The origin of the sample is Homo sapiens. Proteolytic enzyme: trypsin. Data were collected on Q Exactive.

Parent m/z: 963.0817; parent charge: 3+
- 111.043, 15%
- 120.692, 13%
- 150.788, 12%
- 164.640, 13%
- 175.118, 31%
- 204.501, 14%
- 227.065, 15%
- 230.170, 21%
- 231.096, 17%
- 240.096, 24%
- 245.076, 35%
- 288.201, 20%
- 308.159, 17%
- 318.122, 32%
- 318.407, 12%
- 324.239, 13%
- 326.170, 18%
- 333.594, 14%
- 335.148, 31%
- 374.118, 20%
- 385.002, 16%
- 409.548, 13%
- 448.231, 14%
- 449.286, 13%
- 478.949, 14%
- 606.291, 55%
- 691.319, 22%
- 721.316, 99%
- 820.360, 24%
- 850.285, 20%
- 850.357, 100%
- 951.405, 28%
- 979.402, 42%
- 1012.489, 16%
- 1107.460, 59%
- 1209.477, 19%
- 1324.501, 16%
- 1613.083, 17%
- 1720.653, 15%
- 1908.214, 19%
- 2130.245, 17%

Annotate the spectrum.
175.118,y(1) +R
335.148,y(2) +C(cam)
448.231,y(3) +I
691.319,y(5) +NE
820.360,y(6) +E
951.405,y(7) +M
1209.477,y(9) +EE
1324.501,y(10) +D
606.291,b(4)
721.316,b(5) +D
850.357,b(6) +E
979.402,b(7) +E
1107.460,b(8) +Q
318.122,y(2)-NH3
227.065,internal DE-H2O
231.096,internal TE
245.076,internal DE
374.118,internal DEE
230.170,tag ion

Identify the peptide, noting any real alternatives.
(tmt)-SSSDDEEQLTELDEEMENEIC(cam)R
Conf.: 99%
Lower-ranked matches: none

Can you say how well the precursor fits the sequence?
m/z calculated: 963.0813. Resulting error: +0.4 ppm.

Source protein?
Protein SAAL1 (SAAL1, Q96ER3), residues 54 to 75.

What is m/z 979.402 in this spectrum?
Ion: b(7). m/z: 979.402. Corresponds to the first 7 residues (SSSDDEE), charge 1+.